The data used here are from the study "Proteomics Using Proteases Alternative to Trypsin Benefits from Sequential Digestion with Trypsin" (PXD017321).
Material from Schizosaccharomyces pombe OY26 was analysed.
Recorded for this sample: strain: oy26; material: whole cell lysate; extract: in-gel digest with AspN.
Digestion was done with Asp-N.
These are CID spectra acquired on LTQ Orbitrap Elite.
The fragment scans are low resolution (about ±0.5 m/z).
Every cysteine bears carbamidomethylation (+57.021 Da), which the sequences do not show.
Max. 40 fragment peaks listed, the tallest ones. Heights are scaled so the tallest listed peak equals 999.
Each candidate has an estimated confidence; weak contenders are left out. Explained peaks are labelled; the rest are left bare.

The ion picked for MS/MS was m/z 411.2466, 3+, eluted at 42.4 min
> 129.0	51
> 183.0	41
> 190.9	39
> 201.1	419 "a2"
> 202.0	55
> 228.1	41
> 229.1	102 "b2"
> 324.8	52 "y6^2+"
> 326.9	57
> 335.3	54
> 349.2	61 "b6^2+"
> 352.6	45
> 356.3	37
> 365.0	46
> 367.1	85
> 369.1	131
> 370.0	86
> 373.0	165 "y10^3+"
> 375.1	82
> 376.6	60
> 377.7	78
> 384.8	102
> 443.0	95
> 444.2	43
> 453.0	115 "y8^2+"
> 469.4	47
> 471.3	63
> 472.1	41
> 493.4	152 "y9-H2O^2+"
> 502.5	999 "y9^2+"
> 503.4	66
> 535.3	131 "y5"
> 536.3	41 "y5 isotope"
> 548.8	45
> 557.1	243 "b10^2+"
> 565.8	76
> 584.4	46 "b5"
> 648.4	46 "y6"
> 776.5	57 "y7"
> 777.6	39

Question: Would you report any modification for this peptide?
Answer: No, none to report.

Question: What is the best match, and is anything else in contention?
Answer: DIVKKISKAET
Probability correct: 99%